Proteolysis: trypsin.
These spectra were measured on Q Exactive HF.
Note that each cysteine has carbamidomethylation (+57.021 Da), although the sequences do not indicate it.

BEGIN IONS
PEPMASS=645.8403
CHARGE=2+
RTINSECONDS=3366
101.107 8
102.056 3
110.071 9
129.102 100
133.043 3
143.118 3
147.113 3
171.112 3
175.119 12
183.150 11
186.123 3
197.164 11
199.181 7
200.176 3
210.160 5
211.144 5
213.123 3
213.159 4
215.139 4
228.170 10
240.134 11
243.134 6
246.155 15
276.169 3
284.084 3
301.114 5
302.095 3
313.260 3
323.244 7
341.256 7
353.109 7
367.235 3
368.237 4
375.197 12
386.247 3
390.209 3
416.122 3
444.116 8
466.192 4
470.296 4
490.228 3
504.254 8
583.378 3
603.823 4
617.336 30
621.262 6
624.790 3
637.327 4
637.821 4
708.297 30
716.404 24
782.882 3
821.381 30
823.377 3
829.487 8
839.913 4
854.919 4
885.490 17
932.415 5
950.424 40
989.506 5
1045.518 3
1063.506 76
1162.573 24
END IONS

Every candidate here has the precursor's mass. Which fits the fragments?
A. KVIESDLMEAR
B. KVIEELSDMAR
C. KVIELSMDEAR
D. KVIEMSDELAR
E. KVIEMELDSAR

C, peptide KVIELSMDEAR.

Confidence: secure
Peak assignments: 175.119 [y1]; 246.155 [y2]; 375.197 [y3]; 490.228 [y4]; 621.262 [y5]; 708.297 [y6]; 821.381 [y7]; 950.424 [y8]; 1063.506 [y9]; 1162.573 [y10]; 228.170 [b2]; 341.256 [b3]; 470.296 [b4]; 583.378 [b5]; 1045.518 [b9]; 932.415 [y8-H2O]; 210.160 [b2-H2O]; 211.144 [b2-NH3]; 323.244 [b3-H2O]; 101.107 [a1]; 200.176 [a2]; 313.260 [a3]; 637.327 [parent-NH3++]; 213.159 [int(VI)]; 215.139 [int(IE-CO)]; 243.134 [int(IE)]; 102.056 [immonium E]
Looks chimeric with: EGDCLVLNNTR (2+), giving 302.095 [b3]; 390.209 [y3]; 504.254 [y4]; 617.336 [y5]; 716.404 [y6]; 829.487 [y7]